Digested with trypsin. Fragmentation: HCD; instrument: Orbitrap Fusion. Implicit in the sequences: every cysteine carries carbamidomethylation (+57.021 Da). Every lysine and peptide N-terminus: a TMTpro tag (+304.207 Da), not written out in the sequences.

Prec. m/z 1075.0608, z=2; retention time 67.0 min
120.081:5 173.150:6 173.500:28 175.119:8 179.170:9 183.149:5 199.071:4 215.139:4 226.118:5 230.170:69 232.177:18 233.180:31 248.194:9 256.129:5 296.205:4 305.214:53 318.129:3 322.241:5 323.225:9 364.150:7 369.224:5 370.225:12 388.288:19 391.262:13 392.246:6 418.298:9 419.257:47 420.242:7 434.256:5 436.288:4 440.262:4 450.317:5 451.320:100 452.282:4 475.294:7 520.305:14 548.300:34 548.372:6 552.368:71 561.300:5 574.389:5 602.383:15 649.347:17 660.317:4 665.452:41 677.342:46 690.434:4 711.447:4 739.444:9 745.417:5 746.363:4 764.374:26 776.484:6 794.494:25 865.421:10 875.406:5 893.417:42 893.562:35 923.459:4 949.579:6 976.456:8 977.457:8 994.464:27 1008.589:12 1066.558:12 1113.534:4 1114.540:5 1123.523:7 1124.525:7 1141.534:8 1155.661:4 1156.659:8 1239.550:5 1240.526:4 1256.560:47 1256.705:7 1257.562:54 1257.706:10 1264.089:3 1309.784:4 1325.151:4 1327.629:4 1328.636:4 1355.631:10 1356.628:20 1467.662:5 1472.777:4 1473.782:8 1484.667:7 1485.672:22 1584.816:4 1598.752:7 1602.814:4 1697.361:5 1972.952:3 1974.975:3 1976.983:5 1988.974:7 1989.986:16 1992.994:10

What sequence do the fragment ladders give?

At charge 2+, a precursor m/z of 1075.0608 gives a neutral mass of 2148.107 Da.

The y ions, taken from the C-terminus, build up from water plus a proton (19.018):
y1 451.320: +432.302 = K(+304.21)
y2 552.368: +101.048 = T
y3 665.452: +113.084 = L/I
y4 794.494: +129.042 = E
y5 893.562: +99.068 = V
y6 1008.589: +115.027 = D
y7 1155.661: +147.072 = F
y8 1256.705: +101.044 = T
y10 1472.777: +216.072 = a gap that fits D + T, or E + S (order open)
Delta (MH+ - last y): 676.34 = a gap, left open

We read the b series from the N-terminus, starting from a proton (1.007):
b1 419.257: +418.250 = N with the terminal +304.21
b2 548.300: +129.043 = E
b3 677.342: +129.042 = E
b4 764.374: +87.032 = S
b5 893.417: +129.043 = E
b6 994.464: +101.047 = T
b7 1141.534: +147.070 = F
b8 1256.560: +115.026 = D
b9 1355.631: +99.071 = V
b10 1484.667: +129.036 = E
Remainder from the last b ion to MH+ minus water: 646.44 = a gap, left open

The matched peptide is NEESETFDVELTK, calculated mass 2148.108 Da. Caveat: nothing in these steps tells L from I.

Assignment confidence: 99%
Fragment ions: 451.320 = y1; 552.368 = y2; 1257.562 = b8 iso1; 305.214 = cleaved tag; 1256.560 = b8; 419.257 = b1; 677.342 = b3; 893.417 = b5; 665.452 = y3; 893.562 = y5; 548.300 = b2; 994.464 = b6; 764.374 = b4; 794.494 = y4; 649.347 = a3; 520.305 = a2; 391.262 = a1; 1008.589 = y6; 1257.706 = y8 iso1; 1355.631 = b9; 865.421 = a5; 1141.534 = b7; 977.457 = b6-H2O iso1; 976.456 = b6-H2O; 364.150 = int. TFD; 1124.525 = b7-H2O iso1; 1123.523 = b7-H2O; 1256.705 = y8; 1484.667 = b10; 776.484 = y4-H2O; 1114.540 = a7 iso1; 875.406 = b5-H2O; 120.081 = imm. F; 1155.661 = y7; 746.363 = b4-H2O; 1328.636 = a9 iso1; 1113.534 = a7; 660.317 = b3-NH3; 1472.777 = y10; 215.139 = int. LT; 1327.629 = a9; 318.129 = int. SET